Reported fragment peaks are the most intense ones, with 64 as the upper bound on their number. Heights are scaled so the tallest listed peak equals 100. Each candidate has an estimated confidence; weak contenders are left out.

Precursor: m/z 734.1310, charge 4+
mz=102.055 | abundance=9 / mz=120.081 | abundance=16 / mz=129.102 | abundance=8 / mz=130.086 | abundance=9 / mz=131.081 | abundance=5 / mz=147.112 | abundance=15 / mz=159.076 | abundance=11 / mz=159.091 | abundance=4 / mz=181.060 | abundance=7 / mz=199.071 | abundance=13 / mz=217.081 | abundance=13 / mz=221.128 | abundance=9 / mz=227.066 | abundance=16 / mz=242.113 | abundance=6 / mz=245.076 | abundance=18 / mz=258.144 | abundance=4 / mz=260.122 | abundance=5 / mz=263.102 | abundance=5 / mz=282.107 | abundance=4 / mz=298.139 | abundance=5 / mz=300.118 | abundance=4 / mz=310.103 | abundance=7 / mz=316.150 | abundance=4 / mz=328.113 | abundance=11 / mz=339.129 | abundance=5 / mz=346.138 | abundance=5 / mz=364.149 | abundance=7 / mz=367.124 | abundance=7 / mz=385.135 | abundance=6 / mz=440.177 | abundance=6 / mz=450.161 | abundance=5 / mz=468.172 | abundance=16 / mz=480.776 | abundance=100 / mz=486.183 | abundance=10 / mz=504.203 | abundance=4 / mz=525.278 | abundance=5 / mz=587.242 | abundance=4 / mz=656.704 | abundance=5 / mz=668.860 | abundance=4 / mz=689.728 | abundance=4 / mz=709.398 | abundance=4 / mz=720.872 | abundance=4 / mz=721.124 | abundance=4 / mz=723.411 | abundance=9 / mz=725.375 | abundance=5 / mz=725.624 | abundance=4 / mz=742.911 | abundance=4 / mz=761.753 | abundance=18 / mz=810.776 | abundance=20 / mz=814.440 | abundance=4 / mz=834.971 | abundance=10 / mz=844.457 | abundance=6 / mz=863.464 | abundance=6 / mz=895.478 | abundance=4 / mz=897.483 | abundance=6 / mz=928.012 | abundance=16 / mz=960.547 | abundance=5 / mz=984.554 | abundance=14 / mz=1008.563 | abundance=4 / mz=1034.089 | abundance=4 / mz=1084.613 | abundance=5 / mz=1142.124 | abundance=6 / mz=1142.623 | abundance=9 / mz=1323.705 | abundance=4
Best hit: EDTGTFDTVLWAIGRVPDTRSLNLEK
Conf.: 99%
Modifications: none
Theoretical neutral mass: 2932.4931 Da
Bonds covered: 13 of 25
Organism: Homo sapiens
Observed mass: 2932.495 Da
Peak assignments:
mz,ion
102.055,a1+
120.081,immonium F
129.102,y1-H2O+
130.086,y1-NH3+
131.081,int. TG-CO
147.112,y1+
159.076,int. TG
159.091,immonium W
217.081,a2+
227.066,b2-H2O+
242.113,int. TGT-H2O
245.076,b2+
258.144,y2-H2O+
260.122,int. TGT
263.102,int. FD
298.139,int. DTV-H2O
316.150,int. DTV
328.113,b3-H2O+
346.138,int. TFD-H2O
364.149,int. TFD
385.135,b4-H2O+
480.776,y8++
486.183,b5-H2O+
656.704,y17+++
689.728,y18+++
723.411,y19+++
742.911,y13++
761.753,y20+++
810.776,y21+++
834.971,y15++
844.457,y22+++
863.464,y23+++
928.012,y16++
960.547,y8+
984.554,y17++
1034.089,y18++
1084.613,y19++
1142.124,y20++
1142.623,y20++ isotope

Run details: The sample was taken from Homo sapiens. Sample details: method: Q Exactive, LC-MS/MS. Digest: trypsin. Fragmentation method: HCD.